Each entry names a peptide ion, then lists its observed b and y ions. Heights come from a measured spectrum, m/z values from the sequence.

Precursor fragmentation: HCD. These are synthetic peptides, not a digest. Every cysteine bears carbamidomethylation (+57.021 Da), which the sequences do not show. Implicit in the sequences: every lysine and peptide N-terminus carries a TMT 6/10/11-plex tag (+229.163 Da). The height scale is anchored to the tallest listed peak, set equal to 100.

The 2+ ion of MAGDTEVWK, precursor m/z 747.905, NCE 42
BEGIN PEAKS
[361.211, 94] <b1>
[376.276, 100] <y1>
[432.248, 38] <b2>
[489.269, 14] <b3>
[562.355, 76] <y2>
[604.296, 92] <b4>
[661.423, 24] <y3>
[705.344, 22] <b5>
[790.466, 4] <y4>
[834.386, 81] <b6>
[891.514, 16] <y5>
[933.455, 26] <b7>
[1006.541, 2] <y6>
[1063.562, 6] <y7>
[1119.534, 4] <b8>
[1134.599, 6] <y8>
END PEAKS

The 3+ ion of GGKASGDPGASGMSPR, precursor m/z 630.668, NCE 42
BEGIN PEAKS
[175.119, 24] <y1>
[272.172, 12] <y2>
[287.192, 4] <b1>
[344.213, 3] <b2>
[351.239, 3] <b3 2+>
[359.204, 3] <y3>
[386.758, 2] <b4 2+>
[430.274, 3] <b5 2+>
[458.784, 4] <b6 2+>
[490.244, 2] <y4>
[516.298, 65] <b7 2+>
[547.266, 5] <y5>
[564.824, 2] <b8 2+>
[593.335, 12] <b9 2+>
[628.854, 4] <b10 2+>
[634.298, 4] <y6>
[672.370, 3] <b11 2+>
[700.880, 5] <b12 2+>
[705.335, 2] <y7>
[762.356, 7] <y8>
[766.401, 1] <b13 2+>
[859.409, 100] <y9>
[1031.589, 6] <b7>
[1118.490, 1] <y12>
END PEAKS

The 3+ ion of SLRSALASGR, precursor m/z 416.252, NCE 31
BEGIN PEAKS
[175.119, 57] <y1>
[232.140, 13] <y2>
[252.150, 2] <y5 2+>
[293.697, 40] <b3 2+>
[317.202, 37] <b1>
[319.172, 41] <y3>
[337.213, 12] <b4 2+>
[372.732, 20] <b5 2+>
[390.210, 100] <y4>
[409.236, 4] <y8 2+>
END PEAKS

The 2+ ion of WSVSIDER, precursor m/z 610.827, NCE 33
BEGIN PEAKS
[175.119, 17] <y1>
[304.162, 100] <y2>
[416.250, 8] <b1>
[503.282, 5] <b2>
[602.350, 8] <b3>
[619.305, 2] <y5>
[689.382, 6] <b4>
[802.466, 2] <b5>
[805.405, 5] <y7>
[917.493, 33] <b6>
[1046.536, 3] <b7>
END PEAKS

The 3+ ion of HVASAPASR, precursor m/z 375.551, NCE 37
BEGIN PEAKS
[175.119, 53] <y1>
[184.118, 8] <b1 2+>
[215.624, 12] <y4 2+>
[233.652, 9] <b2 2+>
[262.151, 7] <y2>
[269.171, 3] <b3 2+>
[333.188, 17] <y3>
[367.229, 100] <b1>
[430.241, 41] <y4>
[466.298, 20] <b2>
[501.278, 6] <y5>
[537.335, 9] <b3>
[588.310, 16] <y6>
[624.367, 6] <b4>
[659.347, 5] <y7>
END PEAKS

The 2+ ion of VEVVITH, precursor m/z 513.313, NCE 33
BEGIN PEAKS
[156.077, 100] <y1>
[257.124, 48] <y2>
[329.239, 5] <b1>
[370.208, 6] <y3>
[458.281, 15] <b2>
[557.350, 35] <b3>
[656.418, 73] <b4>
[769.502, 41] <b5>
[870.550, 23] <b6>
END PEAKS

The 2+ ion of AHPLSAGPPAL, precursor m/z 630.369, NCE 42
BEGIN PEAKS
[132.102, 6] <y1>
[203.139, 4] <y2>
[300.192, 20] <y3>
[301.207, 29] <b1>
[368.221, 17] <b5 2+>
[397.245, 27] <y4>
[403.740, 3] <b6 2+>
[432.250, 19] <b7 2+>
[438.266, 100] <b2>
[480.777, 4] <b8 2+>
[535.319, 6] <b3>
[648.403, 10] <b4>
[735.435, 7] <b5>
[806.472, 5] <b6>
[863.494, 13] <b7>
END PEAKS

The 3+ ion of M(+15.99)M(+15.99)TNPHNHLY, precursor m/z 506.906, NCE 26
BEGIN PEAKS
[182.081, 11] <y1>
[295.165, 10] <y2>
[342.167, 1] <y5 2+>
[377.206, 3] <b1>
[390.693, 18] <y6 2+>
[432.224, 2] <y3>
[487.225, 5] <b6 2+>
[498.238, 1] <y8 2+>
[524.241, 3] <b2>
[544.247, 20] <b7 2+>
[546.267, 4] <y4>
[571.756, 1] <y9 2+>
[612.776, 100] <b8 2+>
[625.289, 3] <b3>
[669.318, 12] <b9 2+>
[683.326, 4] <y5>
[739.332, 12] <b4>
[780.379, 19] <y6>
[894.422, 1] <y7>
[973.443, 1] <b6>
[1087.486, 2] <b7>
END PEAKS

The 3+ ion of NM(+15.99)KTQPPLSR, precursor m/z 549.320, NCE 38
BEGIN PEAKS
[175.119, 94] <y1>
[262.151, 6] <y2>
[285.174, 4] <y5 2+>
[344.213, 26] <b1>
[424.757, 14] <b3 2+>
[472.288, 20] <y4>
[475.281, 16] <b4 2+>
[491.249, 2] <b2>
[539.310, 100] <b5 2+>
[569.341, 98] <y5>
[578.356, 42] <y8 2+>
[587.836, 8] <b6 2+>
[636.363, 4] <b7 2+>
[651.874, 6] <y9 2+>
[692.905, 12] <b8 2+>
[697.399, 28] <y6>
[736.421, 12] <b9 2+>
[798.447, 16] <y7>
[1077.613, 4] <b5>
[1271.718, 6] <b7>
END PEAKS